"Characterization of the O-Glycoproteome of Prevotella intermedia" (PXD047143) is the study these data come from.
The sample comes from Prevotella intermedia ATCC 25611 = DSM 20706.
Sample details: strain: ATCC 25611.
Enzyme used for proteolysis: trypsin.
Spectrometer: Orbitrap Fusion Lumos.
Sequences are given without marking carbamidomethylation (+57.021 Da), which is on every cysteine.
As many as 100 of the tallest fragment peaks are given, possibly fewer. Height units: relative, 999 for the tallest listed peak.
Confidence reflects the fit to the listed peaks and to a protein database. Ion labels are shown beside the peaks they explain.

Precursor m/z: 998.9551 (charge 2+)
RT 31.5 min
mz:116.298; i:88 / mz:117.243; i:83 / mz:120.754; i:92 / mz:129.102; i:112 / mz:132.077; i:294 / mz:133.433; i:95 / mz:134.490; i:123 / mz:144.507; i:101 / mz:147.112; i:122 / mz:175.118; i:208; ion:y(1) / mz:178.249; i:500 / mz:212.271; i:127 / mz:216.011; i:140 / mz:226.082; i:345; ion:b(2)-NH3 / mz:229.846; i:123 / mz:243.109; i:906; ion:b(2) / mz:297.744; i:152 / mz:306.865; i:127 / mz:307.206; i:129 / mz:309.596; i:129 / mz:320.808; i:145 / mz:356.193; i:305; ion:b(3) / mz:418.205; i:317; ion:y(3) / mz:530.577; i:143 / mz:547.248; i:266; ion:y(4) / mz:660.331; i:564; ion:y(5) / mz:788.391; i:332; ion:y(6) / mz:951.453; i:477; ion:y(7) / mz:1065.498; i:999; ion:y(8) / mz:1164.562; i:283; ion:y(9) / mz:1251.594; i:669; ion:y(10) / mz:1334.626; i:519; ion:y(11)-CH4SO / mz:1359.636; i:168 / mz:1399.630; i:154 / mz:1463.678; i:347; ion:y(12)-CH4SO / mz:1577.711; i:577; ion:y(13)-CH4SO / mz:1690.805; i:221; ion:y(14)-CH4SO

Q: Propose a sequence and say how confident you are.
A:
- NQLNEM(ox)SVNYQLENER [0.99]

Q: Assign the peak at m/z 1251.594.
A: Ion: y(10). m/z: 1251.594. Corresponds to the last 10 residues (SVNYQLENER), charge 1+.

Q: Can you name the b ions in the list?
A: b2 and b3.